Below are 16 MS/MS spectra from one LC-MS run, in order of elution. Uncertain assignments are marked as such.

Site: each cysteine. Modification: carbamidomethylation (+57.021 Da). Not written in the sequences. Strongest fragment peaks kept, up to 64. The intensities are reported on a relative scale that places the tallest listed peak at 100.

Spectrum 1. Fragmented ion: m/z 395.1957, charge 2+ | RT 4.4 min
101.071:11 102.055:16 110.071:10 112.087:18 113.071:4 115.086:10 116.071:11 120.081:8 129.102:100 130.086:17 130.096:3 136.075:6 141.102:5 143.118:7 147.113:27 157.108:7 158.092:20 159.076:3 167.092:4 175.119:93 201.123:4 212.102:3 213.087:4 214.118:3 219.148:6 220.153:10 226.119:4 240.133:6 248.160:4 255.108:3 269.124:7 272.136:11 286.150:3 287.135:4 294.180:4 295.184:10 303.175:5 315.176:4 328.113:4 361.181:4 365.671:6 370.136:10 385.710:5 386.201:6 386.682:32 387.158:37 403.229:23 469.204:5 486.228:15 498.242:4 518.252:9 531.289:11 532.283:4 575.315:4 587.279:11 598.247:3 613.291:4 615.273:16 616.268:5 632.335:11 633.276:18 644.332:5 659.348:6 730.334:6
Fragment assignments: none
Potential peptides: unknown

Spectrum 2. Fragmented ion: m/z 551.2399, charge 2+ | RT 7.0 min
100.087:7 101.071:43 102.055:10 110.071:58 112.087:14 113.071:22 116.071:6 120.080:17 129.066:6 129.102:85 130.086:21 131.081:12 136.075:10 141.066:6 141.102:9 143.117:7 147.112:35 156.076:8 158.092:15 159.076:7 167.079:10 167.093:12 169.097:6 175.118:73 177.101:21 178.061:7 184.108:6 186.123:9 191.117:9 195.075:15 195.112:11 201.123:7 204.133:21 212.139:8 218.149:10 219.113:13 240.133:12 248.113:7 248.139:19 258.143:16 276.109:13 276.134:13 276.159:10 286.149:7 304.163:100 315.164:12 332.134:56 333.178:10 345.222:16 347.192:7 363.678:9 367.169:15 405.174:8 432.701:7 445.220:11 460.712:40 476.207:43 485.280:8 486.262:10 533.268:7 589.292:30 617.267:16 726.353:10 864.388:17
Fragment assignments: none
Potential peptides: no peptide assigned

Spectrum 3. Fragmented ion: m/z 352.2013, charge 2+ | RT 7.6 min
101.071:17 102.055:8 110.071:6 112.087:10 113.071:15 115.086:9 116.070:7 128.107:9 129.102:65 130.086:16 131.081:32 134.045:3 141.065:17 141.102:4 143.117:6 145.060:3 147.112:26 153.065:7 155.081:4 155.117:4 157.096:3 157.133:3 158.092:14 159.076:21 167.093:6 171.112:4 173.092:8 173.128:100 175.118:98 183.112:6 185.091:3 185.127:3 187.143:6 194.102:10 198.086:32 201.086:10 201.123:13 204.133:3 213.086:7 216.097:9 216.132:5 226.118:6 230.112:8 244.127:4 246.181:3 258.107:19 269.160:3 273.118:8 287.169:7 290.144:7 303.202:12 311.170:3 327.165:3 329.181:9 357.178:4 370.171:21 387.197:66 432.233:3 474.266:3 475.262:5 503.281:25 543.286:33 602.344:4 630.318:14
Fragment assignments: {"102.055": "Imm-E", "129.102": "y1-H2O", "130.086": "y1-NH3", "147.112": "y1", "173.128": "a2", "183.112": "b2-H2O", "201.123": "b2", "246.181": "y2", "258.107": "internal-AEG", "303.202": "y3", "357.178": "internal-VAEG", "503.281": "y5", "602.344": "y6"}
Potential peptides:
  TVAEGVK, 0.80

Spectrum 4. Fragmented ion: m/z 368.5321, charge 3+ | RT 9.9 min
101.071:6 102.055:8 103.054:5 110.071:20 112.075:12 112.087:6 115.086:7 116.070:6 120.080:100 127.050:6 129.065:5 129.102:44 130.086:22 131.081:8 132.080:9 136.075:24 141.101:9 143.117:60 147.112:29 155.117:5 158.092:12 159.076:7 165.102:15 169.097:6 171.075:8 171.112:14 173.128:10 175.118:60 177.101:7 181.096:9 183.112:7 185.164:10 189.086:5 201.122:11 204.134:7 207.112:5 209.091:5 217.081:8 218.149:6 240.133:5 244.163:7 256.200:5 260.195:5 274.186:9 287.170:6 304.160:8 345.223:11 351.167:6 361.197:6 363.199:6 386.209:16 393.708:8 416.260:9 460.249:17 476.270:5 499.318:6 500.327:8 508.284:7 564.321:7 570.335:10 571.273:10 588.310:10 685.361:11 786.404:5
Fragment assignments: none
Potential peptides: unidentified

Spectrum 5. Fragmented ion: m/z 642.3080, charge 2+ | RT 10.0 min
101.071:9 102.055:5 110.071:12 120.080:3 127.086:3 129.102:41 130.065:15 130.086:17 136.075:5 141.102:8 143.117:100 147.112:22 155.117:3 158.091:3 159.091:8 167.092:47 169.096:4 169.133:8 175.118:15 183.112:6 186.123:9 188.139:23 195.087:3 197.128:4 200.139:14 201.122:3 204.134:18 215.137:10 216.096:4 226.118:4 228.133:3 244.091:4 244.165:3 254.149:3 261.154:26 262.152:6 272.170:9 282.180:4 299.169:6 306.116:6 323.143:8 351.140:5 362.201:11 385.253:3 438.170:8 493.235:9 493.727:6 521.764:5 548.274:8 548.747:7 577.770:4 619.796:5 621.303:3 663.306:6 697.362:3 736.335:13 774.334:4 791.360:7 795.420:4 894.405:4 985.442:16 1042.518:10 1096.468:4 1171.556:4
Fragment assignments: none
Potential peptides: no reliable match

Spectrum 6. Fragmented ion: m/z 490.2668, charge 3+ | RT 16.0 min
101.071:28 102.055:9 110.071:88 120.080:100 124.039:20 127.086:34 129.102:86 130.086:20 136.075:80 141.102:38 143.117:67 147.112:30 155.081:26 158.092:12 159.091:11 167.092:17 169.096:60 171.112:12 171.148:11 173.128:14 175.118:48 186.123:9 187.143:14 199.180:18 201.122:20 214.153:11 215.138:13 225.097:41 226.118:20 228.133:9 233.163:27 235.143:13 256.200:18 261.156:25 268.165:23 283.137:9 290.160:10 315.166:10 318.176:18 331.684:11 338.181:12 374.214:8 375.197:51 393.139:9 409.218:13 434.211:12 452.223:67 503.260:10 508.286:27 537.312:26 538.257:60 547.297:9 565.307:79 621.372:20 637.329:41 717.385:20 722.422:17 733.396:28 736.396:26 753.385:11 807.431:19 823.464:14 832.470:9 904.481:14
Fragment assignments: none
Potential peptides: no confident match

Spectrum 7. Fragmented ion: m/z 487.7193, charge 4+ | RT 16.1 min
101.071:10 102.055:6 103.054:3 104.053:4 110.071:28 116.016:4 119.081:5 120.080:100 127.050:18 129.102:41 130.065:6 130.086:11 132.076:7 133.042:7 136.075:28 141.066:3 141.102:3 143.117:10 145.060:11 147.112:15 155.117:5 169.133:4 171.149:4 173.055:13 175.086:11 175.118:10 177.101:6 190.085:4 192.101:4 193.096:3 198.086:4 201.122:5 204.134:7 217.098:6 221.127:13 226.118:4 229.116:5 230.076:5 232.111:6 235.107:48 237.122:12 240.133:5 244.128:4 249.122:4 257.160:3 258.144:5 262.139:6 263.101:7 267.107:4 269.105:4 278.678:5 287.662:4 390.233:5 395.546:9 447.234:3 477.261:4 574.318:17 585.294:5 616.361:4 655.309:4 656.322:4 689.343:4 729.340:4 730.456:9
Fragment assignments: {"102.055": "Imm-E", "120.080": "Imm-F", "129.102": "y1-H2O", "130.086": "y1-NH3", "147.112": "y1", "230.076": "internal-DGG", "235.107": "a2", "244.128": "y2-H2O", "262.139": "y2", "263.101": "b2", "287.662": "y5++", "390.233": "y3", "477.261": "y4", "574.318": "y5", "655.309": "y11++", "689.343": "y6"}
Potential peptides:
  DFDGGFTFDEKDPSKDK, 0.99

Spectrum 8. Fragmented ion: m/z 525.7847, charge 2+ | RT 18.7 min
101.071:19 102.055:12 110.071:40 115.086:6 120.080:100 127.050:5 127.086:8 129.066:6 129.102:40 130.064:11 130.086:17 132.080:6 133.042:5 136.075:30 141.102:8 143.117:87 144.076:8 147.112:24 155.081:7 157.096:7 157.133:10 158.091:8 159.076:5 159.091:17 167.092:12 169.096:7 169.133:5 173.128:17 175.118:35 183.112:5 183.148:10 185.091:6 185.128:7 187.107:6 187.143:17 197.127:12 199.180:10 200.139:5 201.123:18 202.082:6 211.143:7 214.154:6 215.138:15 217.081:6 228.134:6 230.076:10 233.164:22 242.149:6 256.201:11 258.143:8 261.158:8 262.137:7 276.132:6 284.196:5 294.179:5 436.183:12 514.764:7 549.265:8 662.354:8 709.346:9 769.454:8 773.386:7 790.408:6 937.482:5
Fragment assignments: {"101.071": "Imm-Q", "102.055": "Imm-E", "120.080": "Imm-F", "129.102": "y1-H2O", "130.086": "y1-NH3", "133.042": "Imm-C(cam)", "147.112": "y1", "233.164": "a2", "258.143": "y2-H2O", "261.158": "b2", "436.183": "y3", "549.265": "y4", "662.354": "y5", "773.386": "y6-NH3", "790.408": "y6", "937.482": "y7"}
Potential peptides:
  IFQILCEK, 0.95

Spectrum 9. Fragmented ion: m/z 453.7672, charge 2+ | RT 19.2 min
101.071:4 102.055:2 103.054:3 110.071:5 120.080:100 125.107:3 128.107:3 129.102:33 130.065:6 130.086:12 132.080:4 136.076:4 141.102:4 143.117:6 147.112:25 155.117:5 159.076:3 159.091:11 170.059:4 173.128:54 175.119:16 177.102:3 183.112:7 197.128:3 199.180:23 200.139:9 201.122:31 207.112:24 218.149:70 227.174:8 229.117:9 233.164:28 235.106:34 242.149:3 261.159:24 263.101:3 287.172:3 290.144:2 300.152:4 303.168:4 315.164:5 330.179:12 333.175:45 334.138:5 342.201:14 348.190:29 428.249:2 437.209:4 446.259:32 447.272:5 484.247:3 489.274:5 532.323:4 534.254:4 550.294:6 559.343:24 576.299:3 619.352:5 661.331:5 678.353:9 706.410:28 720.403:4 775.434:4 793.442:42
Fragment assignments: {"120.080": "Imm-F", "129.102": "y1-H2O", "130.086": "y1-NH3", "147.112": "y1", "173.128": "a2", "183.112": "b2-H2O", "199.180": "internal-LI-CO", "200.139": "y2-H2O", "201.122": "b2", "207.112": "internal-SF-CO", "218.149": "y2", "227.174": "internal-LI", "229.117": "internal-ID", "233.164": "internal-FL-CO", "235.106": "internal-SF", "261.159": "internal-FL", "300.152": "internal-IDA", "315.164": "y3-H2O", "330.179": "b3-H2O", "333.175": "y3", "342.201": "internal-LID", "348.190": "b3", "428.249": "y4-H2O", "446.259": "y4", "559.343": "y5", "706.410": "y6", "775.434": "y7-H2O", "793.442": "y7"}
Potential peptides:
  ISFLIDAK, 0.99

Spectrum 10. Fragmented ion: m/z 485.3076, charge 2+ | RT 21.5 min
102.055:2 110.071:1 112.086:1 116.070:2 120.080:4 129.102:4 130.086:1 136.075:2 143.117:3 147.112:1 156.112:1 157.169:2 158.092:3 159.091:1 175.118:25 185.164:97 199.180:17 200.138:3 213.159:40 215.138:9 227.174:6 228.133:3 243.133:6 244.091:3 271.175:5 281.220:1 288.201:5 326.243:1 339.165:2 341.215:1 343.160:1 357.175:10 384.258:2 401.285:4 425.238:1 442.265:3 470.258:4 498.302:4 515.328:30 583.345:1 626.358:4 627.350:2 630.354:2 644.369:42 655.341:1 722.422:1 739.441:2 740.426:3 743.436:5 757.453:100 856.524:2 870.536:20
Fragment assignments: {"102.055": "Imm-E", "112.086": "Imm-R-NH3", "158.092": "y1-NH3", "175.118": "y1", "185.164": "a2", "199.180": "internal-LL-CO", "200.138": "internal-NL-CO", "213.159": "b2", "215.138": "internal-LE-CO", "227.174": "internal-LL", "228.133": "internal-NL", "243.133": "internal-LE", "244.091": "internal-EN", "271.175": "y2-NH3", "288.201": "y2", "326.243": "b3", "339.165": "internal-LEN-H2O", "341.215": "internal-NLL", "357.175": "internal-LEN", "384.258": "y3-NH3", "401.285": "y3", "470.258": "internal-LLEN", "498.302": "y4-NH3", "515.328": "y4", "626.358": "y5-H2O", "644.369": "y5", "739.441": "y6-H2O", "740.426": "y6-NH3", "757.453": "y6", "870.536": "y7"}
Potential peptides:
  VLLENLLR, 0.99

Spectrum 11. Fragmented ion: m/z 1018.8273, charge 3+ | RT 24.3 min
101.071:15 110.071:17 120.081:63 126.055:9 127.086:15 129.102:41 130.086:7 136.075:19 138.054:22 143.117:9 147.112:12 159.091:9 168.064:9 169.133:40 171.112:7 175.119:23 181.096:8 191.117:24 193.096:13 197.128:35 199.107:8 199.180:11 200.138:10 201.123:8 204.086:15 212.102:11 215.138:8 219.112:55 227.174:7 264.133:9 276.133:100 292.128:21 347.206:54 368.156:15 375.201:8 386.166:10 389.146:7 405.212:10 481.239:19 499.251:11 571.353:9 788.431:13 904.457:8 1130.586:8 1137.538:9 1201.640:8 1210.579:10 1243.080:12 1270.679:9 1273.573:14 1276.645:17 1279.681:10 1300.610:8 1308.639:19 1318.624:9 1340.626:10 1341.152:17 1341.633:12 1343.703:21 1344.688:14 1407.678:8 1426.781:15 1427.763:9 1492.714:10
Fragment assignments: {"101.071": "Imm-Q", "110.071": "Imm-H", "120.081": "Imm-F", "136.075": "Imm-Y", "175.119": "y1", "191.117": "a2", "212.102": "y3++", "219.112": "b2", "276.133": "b3", "347.206": "a4", "375.201": "b4", "571.353": "y5-CH4SO", "1210.579": "b22++", "1308.639": "y23-CH4SO++", "1340.626": "y23++", "1407.678": "y12", "1492.714": "b14-H2O"}
Potential peptides:
  FAGVPVFNGLTDEYHPTQM(ox)IADVLTM(ox)R, 0.90

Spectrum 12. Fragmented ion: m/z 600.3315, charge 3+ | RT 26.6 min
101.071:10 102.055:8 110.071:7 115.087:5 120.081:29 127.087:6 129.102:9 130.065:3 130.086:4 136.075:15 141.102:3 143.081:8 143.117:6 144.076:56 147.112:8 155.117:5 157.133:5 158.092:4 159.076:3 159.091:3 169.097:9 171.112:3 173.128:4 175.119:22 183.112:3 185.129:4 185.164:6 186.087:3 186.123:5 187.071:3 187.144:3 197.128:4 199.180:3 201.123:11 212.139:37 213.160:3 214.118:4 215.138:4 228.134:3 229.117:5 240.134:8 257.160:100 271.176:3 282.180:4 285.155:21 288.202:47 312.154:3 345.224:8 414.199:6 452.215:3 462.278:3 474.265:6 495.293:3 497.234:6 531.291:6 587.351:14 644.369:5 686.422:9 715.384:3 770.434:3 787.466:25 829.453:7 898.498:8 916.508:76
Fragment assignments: none
Potential peptides: not identified

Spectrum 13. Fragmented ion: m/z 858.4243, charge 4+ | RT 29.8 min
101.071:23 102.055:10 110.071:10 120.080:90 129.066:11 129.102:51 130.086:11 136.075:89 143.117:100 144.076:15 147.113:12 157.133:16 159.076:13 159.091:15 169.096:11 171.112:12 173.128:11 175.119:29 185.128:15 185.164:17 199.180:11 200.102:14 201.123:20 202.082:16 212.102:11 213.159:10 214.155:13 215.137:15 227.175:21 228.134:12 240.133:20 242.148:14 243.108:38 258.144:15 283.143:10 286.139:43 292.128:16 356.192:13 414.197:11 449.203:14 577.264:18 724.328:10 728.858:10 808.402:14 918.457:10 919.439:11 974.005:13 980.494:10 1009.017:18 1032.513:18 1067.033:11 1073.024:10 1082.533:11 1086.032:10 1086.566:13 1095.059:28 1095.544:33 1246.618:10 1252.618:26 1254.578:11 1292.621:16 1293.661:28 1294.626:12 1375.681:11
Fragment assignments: none
Potential peptides: unknown

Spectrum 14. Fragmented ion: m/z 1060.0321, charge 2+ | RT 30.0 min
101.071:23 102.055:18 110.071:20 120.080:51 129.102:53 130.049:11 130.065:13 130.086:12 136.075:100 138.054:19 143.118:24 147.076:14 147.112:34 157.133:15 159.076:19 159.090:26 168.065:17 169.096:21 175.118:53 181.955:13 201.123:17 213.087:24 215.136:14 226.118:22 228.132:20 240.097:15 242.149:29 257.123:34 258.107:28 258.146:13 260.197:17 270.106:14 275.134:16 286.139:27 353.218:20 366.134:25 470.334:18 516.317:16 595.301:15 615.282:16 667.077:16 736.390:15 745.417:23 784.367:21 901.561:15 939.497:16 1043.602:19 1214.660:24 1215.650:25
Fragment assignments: none
Potential peptides: no peptide assigned

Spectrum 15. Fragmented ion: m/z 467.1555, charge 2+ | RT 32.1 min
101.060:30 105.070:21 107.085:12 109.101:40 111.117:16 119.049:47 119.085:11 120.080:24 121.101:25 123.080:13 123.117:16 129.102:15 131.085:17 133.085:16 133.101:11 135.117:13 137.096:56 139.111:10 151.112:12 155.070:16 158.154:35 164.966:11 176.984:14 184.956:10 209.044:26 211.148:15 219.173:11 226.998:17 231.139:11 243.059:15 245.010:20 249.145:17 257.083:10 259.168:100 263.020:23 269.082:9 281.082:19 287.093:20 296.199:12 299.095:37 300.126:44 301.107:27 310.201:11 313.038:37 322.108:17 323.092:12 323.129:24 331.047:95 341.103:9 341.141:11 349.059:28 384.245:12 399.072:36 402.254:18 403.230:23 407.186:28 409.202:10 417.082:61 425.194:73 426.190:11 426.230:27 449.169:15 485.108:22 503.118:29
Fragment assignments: none
Potential peptides: unassigned

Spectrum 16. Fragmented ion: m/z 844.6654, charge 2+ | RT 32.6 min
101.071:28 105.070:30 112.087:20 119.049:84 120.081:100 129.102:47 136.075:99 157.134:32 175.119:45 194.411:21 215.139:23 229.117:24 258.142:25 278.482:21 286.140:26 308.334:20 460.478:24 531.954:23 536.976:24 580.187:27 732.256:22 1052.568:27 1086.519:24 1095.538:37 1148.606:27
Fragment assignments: none
Potential peptides: no confident match

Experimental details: The sample was digested using trypsin. Run on Q Exactive HF, fragmented with HCD.